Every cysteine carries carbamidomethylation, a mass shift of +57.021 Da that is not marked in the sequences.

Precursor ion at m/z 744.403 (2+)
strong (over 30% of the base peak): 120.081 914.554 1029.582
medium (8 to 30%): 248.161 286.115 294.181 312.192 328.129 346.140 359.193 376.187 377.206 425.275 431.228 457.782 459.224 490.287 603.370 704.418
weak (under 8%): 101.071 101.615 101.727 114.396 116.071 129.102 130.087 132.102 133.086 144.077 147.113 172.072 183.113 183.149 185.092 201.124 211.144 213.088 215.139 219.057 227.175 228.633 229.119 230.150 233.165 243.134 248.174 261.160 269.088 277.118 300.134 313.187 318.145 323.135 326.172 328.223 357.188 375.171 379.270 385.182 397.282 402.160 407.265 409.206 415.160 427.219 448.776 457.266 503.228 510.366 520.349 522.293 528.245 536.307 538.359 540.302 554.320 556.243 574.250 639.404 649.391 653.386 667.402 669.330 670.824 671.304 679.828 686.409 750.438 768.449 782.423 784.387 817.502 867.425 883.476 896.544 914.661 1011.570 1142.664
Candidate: [Gln->pyro-Glu]-QSFLDPLTLLETK
Assignment confidence: firm, 99%
Next best: -
Mods: cyclisation to pyroglutamate on the N-terminus
Chemical formula: C69H110N14O22
Cleavages seen: 10 of 12
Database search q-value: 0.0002
Protein match: Endophilin-A3-like (LOC116296801, A0A6P8HZC3)
Order not shown by the fragments: Q1-F3
Matched peaks: 914.554: y8 | 120.081: immonium F | 1029.582: y9 | 704.418: y6 | 376.187: int(FLD) | 431.228: a4 | 248.161: y2 | 490.287: y4 | 346.140: b3 | 328.129: b3-H2O | 603.370: y5 | 459.224: b4 | 294.181: int(PLT-H2O) | 457.782: y8 2+ | 359.193: y3-H2O | 312.192: int(PLT) | 425.275: int(PLTL) | 377.206: y3 | 896.544: y8-H2O | 183.149: int(PL-CO) | 233.165: int(FL-CO) | 667.402: int(PLTLLE) | 574.250: b5 | 261.160: int(FL) | 817.502: y7 | 211.144: int(PL) | 229.119: int(LD) | 538.359: int(PLTLL) | 318.145: a3 | 147.113: y1 | 1142.664: y10 | 448.776: y8-H2O 2+ | 427.219: int(DPLT) | 215.139: int(LT) | 1011.570: y9-H2O | 326.172: int(LDP) | 457.266: int(TLLE) | 671.304: b6 | 129.102: y1-H2O | 556.243: b5-H2O | 201.124: int(LD-CO) | 230.150: y2-H2O | 130.087: y1-NH3 | 328.223: int(LTL) | 213.088: int(DP) | 784.387: b7 | 227.175: int(LL) | 867.425: b8-H2O | 185.092: int(DP-CO) | 243.134: int(LE) | 686.409: y6-H2O | 101.071: immonium Q

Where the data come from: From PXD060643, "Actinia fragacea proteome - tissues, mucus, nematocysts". The specimen is from Actinia fragacea. The sample: extract: SDT buffer protein extract, trypsin digest. Cleavage enzyme: trypsin. The peptide ions were fragmented by HCD; the mass spectrometer was Q Exactive HF.